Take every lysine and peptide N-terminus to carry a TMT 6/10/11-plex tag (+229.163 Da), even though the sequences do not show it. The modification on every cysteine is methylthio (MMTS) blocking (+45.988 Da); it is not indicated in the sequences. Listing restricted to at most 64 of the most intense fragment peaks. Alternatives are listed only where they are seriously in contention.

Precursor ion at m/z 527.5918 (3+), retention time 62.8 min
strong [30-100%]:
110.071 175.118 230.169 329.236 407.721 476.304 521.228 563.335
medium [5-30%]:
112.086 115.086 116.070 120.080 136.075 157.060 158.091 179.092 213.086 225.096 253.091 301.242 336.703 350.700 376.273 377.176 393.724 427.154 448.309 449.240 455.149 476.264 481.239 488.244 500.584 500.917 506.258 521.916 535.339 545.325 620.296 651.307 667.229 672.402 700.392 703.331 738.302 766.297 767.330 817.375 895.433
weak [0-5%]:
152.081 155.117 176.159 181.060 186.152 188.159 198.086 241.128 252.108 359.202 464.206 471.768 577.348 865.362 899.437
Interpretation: VFSHNM[+15.9949]VGSSDR
Posterior probability: 0.99
Modified residues: oxidation on M6
Elemental formula: C63[13C]4H106N19[15N]O22S
Cleavages seen: 10 of 11
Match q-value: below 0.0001
Organism: Rattus norvegicus
Measured neutral mass: 1579.754 Da
Explained peaks:
imm. H	110.071
imm. R-NH3	112.086
imm. F	120.080
y1-NH3	158.091
y1	175.118
int. SH	225.096
cleaved tag	230.169
int. HN	252.108
a1	301.242
b1	329.236
b4 2+	350.700
y3	377.176
b5 2+	407.721
a2	448.309
y4	464.206
b2	476.304
b6 2+	481.239
precursor-CH4SO 3+	506.258
y5	521.228
precursor-NH3 3+	521.916
a3	535.339
b3-H2O	545.325
b3	563.335
y6	620.296
a4	672.402
b4	700.392
y7-CH4SO	703.331
y7	767.330
y8-CH4SO	817.375

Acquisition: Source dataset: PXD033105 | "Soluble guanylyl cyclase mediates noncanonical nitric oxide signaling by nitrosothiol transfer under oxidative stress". Species in the dataset: Mus musculus and Rattus norvegicus. Digestion: trypsin. Instrument of acquisition: Q Exactive HF.